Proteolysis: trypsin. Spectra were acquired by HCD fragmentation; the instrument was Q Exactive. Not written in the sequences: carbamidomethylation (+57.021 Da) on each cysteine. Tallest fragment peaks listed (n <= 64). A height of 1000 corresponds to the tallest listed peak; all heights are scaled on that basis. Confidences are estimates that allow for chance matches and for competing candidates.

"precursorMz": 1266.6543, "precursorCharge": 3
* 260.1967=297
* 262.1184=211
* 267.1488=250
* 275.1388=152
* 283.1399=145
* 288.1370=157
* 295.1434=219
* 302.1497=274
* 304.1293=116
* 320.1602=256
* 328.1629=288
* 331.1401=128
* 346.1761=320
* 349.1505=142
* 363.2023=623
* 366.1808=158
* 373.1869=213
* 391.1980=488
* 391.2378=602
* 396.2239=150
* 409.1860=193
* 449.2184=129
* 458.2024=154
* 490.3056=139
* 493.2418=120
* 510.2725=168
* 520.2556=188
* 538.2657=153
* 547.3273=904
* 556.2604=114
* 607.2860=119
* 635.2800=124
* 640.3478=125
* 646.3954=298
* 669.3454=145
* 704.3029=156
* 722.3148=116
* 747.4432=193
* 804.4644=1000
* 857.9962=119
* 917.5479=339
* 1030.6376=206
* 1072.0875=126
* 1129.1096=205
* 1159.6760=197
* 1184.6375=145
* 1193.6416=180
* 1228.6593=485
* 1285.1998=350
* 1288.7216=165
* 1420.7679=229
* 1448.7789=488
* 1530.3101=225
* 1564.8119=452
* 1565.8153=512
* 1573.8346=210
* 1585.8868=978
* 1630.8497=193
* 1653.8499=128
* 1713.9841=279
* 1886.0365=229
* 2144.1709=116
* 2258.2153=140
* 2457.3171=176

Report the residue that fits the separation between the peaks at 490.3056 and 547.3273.
The observed gap, 57.0217, agrees with the residue mass of glycine (G), 57.0215.

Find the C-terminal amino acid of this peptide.
It is lysine (K).

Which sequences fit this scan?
{"ATAFFNSYGGNVIAQNSGLGDKPSLEELIGTVGVMLK": "very likely", "ATFAFNSYGGNVIAQNSGLGDKPSLEELIGTVGVMLK": "long shot"}
The order of two neighbouring residues is in doubt.

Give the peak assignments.
260.1967 -> y(2) | 262.1184 -> internal FN | 267.1488 -> internal FF-CO | 288.1370 -> internal GVM | 295.1434 -> internal FF | 302.1497 -> internal TAF-H2O | 320.1602 -> internal TAF | 328.1629 -> internal GGNV | 331.1401 -> internal FNS-H2O | 349.1505 -> internal FNS | 363.2023 -> a(4) | 366.1808 -> internal AFF | 373.1869 -> b(4)-H2O | 391.1980 -> b(4) | 391.2378 -> y(3) | 409.1860 -> internal FFN | 490.3056 -> y(4) | 510.2725 -> a(5) | 520.2556 -> b(5)-H2O | 538.2657 -> b(5) | 547.3273 -> y(5) | 556.2604 -> internal PSLEE | 635.2800 -> b(6)-NH3 | 646.3954 -> y(6) | 669.3454 -> internal PSLEEL | 722.3148 -> b(7)-NH3 | 747.4432 -> y(7) | 804.4644 -> y(8) | 917.5479 -> y(9) | 1030.6376 -> y(10) | 1072.0875 -> y(21)^2 | 1129.1096 -> y(22)^2 | 1159.6760 -> y(11) | 1228.6593 -> y(24)^2 | 1285.1998 -> y(25)^2 | 1288.7216 -> y(12) | 1448.7789 -> y(29)^2 | 1530.3101 -> y(30)^2 | 1564.8119 -> y(31)-H2O^2 | 1573.8346 -> y(31)^2 | 1585.8868 -> y(15) | 1630.8497 -> y(32)^2 | 1713.9841 -> y(16) | 1886.0365 -> y(18)

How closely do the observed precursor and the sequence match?
A theoretical m/z of 1266.6521 puts the error at +1.7 ppm.

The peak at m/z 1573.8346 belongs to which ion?
m/z 1573.8346 represents y(31)^2, namely the last 31 residues (SYGGNVIAQNSGLGDKPSLEELIGTVGVMLK), charge 2+.

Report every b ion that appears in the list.
b4 and b5.